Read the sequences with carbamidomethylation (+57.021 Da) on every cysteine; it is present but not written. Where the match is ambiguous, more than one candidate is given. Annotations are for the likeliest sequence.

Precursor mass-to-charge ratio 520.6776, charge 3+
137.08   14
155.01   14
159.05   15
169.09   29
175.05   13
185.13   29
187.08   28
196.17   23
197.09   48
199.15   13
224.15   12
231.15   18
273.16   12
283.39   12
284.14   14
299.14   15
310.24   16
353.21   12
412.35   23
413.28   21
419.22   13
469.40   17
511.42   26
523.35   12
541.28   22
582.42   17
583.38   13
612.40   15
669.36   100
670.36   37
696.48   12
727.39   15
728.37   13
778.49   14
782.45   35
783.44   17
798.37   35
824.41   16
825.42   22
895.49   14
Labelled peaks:
ion	m/z
y1 +R(+10.01)	185.13
y2 +N	299.14
y3 +L	412.35
y5 +SL	612.40
y6 +G	669.36
y7 +L	782.45
y8 +L	895.49
b2 +K(+8.01)K(+8.01)	273.16
b2²⁺	137.08
b4 +PV	469.40
b7 +PVL	778.49
b3-NH3	353.21
y6+i	670.36
y7+i	783.44
Candidates, best first: {"K(+8.01)K(+8.01)PVPVLLGSLLNR(+10.01)": "almost certain, 99%"}
PTMs: a heavy SILAC label on K1, a heavy SILAC label on K2 and a heavy SILAC label on R14; Theoretical neutral mass: 1559.0133 Da; Mass error: -1.5 ppm; Matched intensity: 42%; Protein's organism: Homo sapiens

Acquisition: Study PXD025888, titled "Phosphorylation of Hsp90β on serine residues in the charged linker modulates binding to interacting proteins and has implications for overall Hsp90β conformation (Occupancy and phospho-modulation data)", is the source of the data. Organism: Homo sapiens. Data were collected on Orbitrap Fusion. Fragment m/z values are accurate only to about 0.5.